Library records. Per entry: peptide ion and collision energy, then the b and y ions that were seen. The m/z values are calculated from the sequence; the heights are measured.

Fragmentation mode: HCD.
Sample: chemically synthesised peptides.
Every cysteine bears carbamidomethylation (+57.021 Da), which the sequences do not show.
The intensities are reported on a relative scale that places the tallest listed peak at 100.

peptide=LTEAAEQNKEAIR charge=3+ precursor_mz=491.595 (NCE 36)
ion 175.119: 70 y1,
ion 215.139: 36 b2,
ion 288.203: 18 y2,
ion 359.240: 68 y3,
ion 365.714: 6 y6^2,
ion 429.743: 11 y7^2,
ion 486.256: 8 b5,
ion 488.283: 82 y4,
ion 494.265: 25 y8^2,
ion 529.783: 68 y9^2,
ion 565.302: 90 y10^2,
ion 616.378: 51 y5,
ion 629.823: 44 y11^2,
ion 680.347: 27 y12^2,
ion 730.421: 100 y6,
ion 858.479: 75 y7,
ion 987.522: 63 y8,
ion 1058.559: 44 y9,
ion 1129.596: 35 y10

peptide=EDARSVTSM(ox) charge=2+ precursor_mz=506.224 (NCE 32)
ion 166.053: 100 y1,
ion 245.077: 7 b2,
ion 253.085: 78 y2,
ion 354.133: 13 y3,
ion 472.215: 5 b4,
ion 559.247: 5 b5,
ion 658.315: 25 b6,
ion 696.334: 4 y6,
ion 759.363: 41 b7,
ion 767.372: 10 y7,
ion 846.395: 24 b8,
ion 882.399: 5 y8

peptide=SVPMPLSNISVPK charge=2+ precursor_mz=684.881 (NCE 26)
ion 187.108: 6 b2,
ion 244.166: 10 y2,
ion 284.160: 5 b3,
ion 415.201: 2 b4,
ion 477.785: 53 y9^2,
ion 543.305: 5 y10^2,
ion 591.831: 100 y11^2,
ion 744.425: 4 y7,
ion 857.509: 1 y8,
ion 939.497: 2 b9,
ion 954.562: 59 y9,
ion 1085.602: 2 y10,
ion 1182.655: 11 y11

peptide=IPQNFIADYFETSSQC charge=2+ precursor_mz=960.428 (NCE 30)
ion 179.048: 100 y1,
ion 307.107: 66 y2,
ion 394.139: 46 y3,
ion 453.246: 16 b4,
ion 481.171: 19 y4,
ion 582.219: 28 y5,
ion 600.314: 92 b5,
ion 713.398: 39 b6,
ion 784.435: 31 b7,
ion 899.462: 57 b8,
ion 1062.526: 53 b9,
ion 1209.594: 20 b10,
ion 1338.636: 27 b11

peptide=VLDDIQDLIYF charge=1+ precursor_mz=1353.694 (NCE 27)
ion 213.160: 14 b2,
ion 328.187: 22 b3,
ion 443.214: 50 b4,
ion 556.298: 38 b5,
ion 684.356: 36 b6,
ion 798.403: 5 y6,
ion 799.383: 100 b7,
ion 912.467: 97 b8,
ion 1025.551: 22 b9

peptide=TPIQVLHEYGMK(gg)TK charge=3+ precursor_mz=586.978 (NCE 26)
ion 147.113: 8 y1,
ion 199.108: 23 b2,
ion 248.160: 6 y2,
ion 312.192: 9 b3,
ion 395.235: 19 b7^2,
ion 421.215: 4 y6^2,
ion 440.250: 6 b4,
ion 459.756: 30 b8^2,
ion 485.737: 2 y7^2,
ion 490.298: 8 y3,
ion 539.319: 6 b5,
ion 541.287: 6 b9^2,
ion 554.266: 23 y8^2,
ion 569.798: 6 b10^2,
ion 610.808: 17 y9^2,
ion 621.339: 6 y4,
ion 652.403: 8 b6,
ion 660.342: 30 y10^2,
ion 678.360: 30 y5,
ion 724.372: 75 y11^2,
ion 756.387: 4 b12^2,
ion 780.914: 100 y12^2,
ion 789.462: 6 b7,
ion 829.440: 38 y13^2,
ion 918.504: 6 b8,
ion 970.466: 21 y7,
ion 1107.525: 6 y8,
ion 1220.609: 2 y9

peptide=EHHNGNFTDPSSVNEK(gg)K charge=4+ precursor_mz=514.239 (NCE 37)
ion 147.113: 16 y1,
ion 267.109: 15 b2,
ion 345.141: 15 b6^2,
ion 389.251: 60 y2,
ion 404.168: 18 b3,
ion 418.675: 17 b7^2,
ion 469.199: 14 b8^2,
ion 501.764: 18 y8^2,
ion 518.211: 41 b4,
ion 518.293: 31 y3,
ion 526.713: 57 b9^2,
ion 575.232: 9 b5,
ion 632.336: 100 y4,
ion 689.275: 35 b6,
ion 731.405: 20 y5,
ion 836.343: 15 b7,
ion 905.469: 18 y7,
ion 1052.418: 43 b9

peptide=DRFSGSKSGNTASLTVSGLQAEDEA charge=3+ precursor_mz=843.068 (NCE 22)
ion 219.098: 14 y2,
ion 272.135: 5 b2,
ion 334.124: 26 y3,
ion 419.204: 6 b3,
ion 463.167: 16 y4,
ion 534.204: 30 y5,
ion 604.786: 22 b12^2,
ion 648.302: 15 b13^2,
ion 650.289: 8 b6,
ion 662.263: 23 y6,
ion 704.844: 48 b14^2,
ion 755.368: 46 b15^2,
ion 804.902: 100 b16^2,
ion 832.368: 14 y8,
ion 848.418: 41 b17^2,
ion 876.929: 59 b18^2,
ion 919.400: 39 y9,
ion 933.471: 81 b19^2,
ion 997.500: 98 b20^2,
ion 1018.469: 9 y10,
ion 1033.019: 48 b21^2,
ion 1097.540: 85 b22^2,
ion 1119.516: 9 y11,
ion 1155.054: 59 b23^2

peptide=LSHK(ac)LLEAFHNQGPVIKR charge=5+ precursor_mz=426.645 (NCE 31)
ion 175.119: 60 y1,
ion 208.653: 7 y3^2,
ion 303.214: 53 y2,
ion 306.713: 30 y5^2,
ion 335.224: 13 y6^2,
ion 338.182: 9 b3,
ion 350.205: 9 y9^3,
ion 399.228: 14 y10^3,
ion 416.298: 100 y3,
ion 422.907: 9 y11^3,
ion 508.288: 93 b4,
ion 515.366: 57 y4,
ion 524.804: 85 y9^2,
ion 612.419: 57 y5,
ion 621.372: 49 b5,
ion 633.857: 33 y11^2,
ion 669.441: 67 y6,
ion 698.378: 51 y12^2,
ion 754.920: 16 y13^2,
ion 797.499: 15 y7,
ion 911.542: 51 y8,
ion 1048.601: 8 y9

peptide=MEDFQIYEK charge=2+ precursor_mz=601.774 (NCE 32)
ion 147.113: 29 y1,
ion 261.090: 60 b2,
ion 276.155: 19 y2,
ion 376.117: 41 b3,
ion 439.219: 95 y3,
ion 523.186: 4 b4,
ion 552.303: 48 y4,
ion 651.244: 4 b5,
ion 680.361: 23 y5,
ion 764.328: 3 b6,
ion 827.430: 40 y6,
ion 942.457: 100 y7,
ion 1071.499: 56 y8

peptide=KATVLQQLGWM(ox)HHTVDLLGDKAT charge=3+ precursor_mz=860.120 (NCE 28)
ion 319.198: 50 y3,
ion 824.425: 25 b14^2,
ion 832.441: 50 y8,
ion 848.909: 25 y15^2,
ion 931.473: 50 b16^2,
ion 988.015: 25 b17^2,
ion 1033.510: 25 y18^2,
ion 1044.557: 75 b18^2,
ion 1090.052: 50 y19^2,
ion 1130.581: 100 b20^2,
ion 1139.586: 25 y20^2

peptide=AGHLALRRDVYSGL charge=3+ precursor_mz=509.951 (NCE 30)
ion 129.066: 11 b2,
ion 132.102: 32 y1,
ion 189.123: 25 y2,
ion 266.125: 25 b3,
ion 276.155: 5 y3,
ion 379.209: 5 b4,
ion 439.219: 2 y4,
ion 495.783: 27 b9^2,
ion 539.804: 5 y9^2,
ion 545.317: 7 b10^2,
ion 575.322: 45 y10^2,
ion 626.849: 23 b11^2,
ion 631.864: 100 y11^2,
ion 670.365: 32 b12^2,
ion 698.876: 98 b13^2,
ion 700.394: 34 y12^2,
ion 728.905: 27 y13^2